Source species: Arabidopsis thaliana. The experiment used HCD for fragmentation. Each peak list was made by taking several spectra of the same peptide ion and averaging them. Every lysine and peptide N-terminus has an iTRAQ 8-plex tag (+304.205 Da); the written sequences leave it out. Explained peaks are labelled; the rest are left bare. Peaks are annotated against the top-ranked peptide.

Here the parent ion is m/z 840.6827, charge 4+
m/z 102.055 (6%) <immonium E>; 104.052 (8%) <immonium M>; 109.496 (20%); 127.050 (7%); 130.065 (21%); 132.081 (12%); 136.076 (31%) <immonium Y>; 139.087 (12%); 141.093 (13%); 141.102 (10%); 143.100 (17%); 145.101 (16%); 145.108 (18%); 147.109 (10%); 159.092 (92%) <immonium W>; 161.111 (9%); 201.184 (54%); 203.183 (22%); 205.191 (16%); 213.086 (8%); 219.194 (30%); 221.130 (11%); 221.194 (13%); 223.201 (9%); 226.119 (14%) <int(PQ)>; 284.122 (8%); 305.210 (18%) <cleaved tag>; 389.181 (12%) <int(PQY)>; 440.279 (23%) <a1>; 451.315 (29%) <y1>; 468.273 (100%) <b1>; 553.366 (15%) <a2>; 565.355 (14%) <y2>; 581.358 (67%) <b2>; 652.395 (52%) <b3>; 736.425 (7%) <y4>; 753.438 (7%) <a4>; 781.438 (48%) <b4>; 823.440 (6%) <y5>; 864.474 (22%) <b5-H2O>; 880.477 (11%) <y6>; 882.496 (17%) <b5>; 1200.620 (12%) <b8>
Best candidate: YLAETFGNWASFRPQYMIGSGNNK, good
Calculated monoisotopic mass: 3358.7018 Da
From protein: Chloroplast stem-loop binding protein of 41 kDa a, chloroplastic (CSP41A, Q9LYA9)
Position in protein: 222-245
Residues the ladder does not order: F6-N8, W9-I18, G21-N22